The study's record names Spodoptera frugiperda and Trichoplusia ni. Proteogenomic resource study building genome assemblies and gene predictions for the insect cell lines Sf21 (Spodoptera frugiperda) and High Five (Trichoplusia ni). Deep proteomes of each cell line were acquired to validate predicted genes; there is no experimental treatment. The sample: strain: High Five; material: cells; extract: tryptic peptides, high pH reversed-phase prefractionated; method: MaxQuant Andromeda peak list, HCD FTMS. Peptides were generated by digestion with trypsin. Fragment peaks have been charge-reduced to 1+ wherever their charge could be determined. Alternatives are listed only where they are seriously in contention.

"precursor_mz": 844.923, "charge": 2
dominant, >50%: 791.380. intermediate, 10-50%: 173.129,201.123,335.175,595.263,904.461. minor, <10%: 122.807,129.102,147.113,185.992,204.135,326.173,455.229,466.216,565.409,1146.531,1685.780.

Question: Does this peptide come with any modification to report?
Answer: No, there is none to report.

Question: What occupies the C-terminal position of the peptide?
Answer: Residue: lysine (K).

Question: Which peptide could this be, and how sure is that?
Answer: SLIDNNQIPVEMMGK
Estimated confidence: 99%

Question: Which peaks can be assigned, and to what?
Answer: y1-H2O 129.10 | y1 147.11 | a2 173.13 | b2 201.12 | y2 204.14 | internal-PVE 326.17 | y3 335.18 | y4 466.22 | y5 595.26 | y7 791.38 | y8 904.46

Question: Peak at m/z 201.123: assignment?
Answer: m/z 201.123 is assigned as b2, that is, the first 2 residues (SL), charge 1+.

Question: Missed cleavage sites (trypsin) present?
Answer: It has none.

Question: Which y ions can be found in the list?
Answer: y1, y2, y3, y4, y5, y7 and y8.